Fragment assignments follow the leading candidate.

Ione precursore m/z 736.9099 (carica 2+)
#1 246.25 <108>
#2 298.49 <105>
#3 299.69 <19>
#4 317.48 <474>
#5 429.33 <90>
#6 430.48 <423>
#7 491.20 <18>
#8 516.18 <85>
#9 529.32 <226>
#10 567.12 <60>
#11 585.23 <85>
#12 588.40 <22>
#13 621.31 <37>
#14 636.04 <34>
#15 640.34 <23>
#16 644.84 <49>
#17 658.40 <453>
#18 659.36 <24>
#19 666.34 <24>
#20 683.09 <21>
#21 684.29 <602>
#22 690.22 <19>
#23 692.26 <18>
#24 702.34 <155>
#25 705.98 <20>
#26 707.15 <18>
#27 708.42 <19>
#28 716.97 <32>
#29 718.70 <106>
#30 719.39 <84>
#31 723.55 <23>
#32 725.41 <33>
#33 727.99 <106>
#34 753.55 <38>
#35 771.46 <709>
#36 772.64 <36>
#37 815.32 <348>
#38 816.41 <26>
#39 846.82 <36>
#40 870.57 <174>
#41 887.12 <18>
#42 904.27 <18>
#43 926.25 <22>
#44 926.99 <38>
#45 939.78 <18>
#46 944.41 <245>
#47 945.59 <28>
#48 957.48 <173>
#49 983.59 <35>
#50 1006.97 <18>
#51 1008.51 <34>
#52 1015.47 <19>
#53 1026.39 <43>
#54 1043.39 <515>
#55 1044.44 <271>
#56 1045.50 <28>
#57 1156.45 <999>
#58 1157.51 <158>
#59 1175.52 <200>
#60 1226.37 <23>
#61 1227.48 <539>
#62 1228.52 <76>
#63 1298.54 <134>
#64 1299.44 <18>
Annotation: 246.25 = y2 +AR, 317.48 = y3 +A, 430.48 = y4 +I, 529.32 = y5 +V, 658.40 = y6 +E, 771.46 = y7 +L, 870.57 = y8 +V, 957.48 = y9 +S, 1175.52 = y11 +MS, 588.40 = y11^2, 644.84 = y12^2 +I, 429.33 = b4, 516.18 = b5 +S, 702.34 = b7 +SV, 815.32 = b8 +L, 944.41 = b9 +E, 1043.39 = b10 +V, 1156.45 = b11 +I, 1227.48 = b12 +A, 1298.54 = b13 +A, 640.34 = y6-18, 753.55 = y7-18, 585.23 = b6-18, 684.29 = b7-18, 926.25 = b9-18, 727.99 = p-18^2, 659.36 = y6 iso1, 772.64 = y7 iso1, 816.41 = b8 iso1, 945.59 = b9 iso1, 1157.51 = b11 iso1, 1228.52 = b12 iso1, 1299.44 = b13 iso1
Leading candidate: (ac)-AAIMSSVLEVIAAR
Probability: 0.99
Modified residues: acetylation on the N-terminus
Chemical formula: C64H113N17O20S
Theoretical neutral mass: 1471.8069 Da
Share of listed intensity explained: 85%
Cleavages seen: 12 of 13
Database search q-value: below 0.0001
Species: Bemisia tabaci
Order taken from the database: A1-A2

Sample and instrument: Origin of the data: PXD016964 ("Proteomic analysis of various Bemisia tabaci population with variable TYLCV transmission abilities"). Biological source: Bemisia tabaci. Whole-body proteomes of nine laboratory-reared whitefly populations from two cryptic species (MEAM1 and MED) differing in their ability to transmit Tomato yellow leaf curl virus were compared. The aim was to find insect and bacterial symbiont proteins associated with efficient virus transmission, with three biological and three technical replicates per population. Recorded for this sample: material: whole adult insects; medium: cotton seedlings. Cleaved with trypsin. MS instrument: LTQ Orbitrap Velos. Low-resolution MS/MS; allow 0.5 m/z on fragment masses.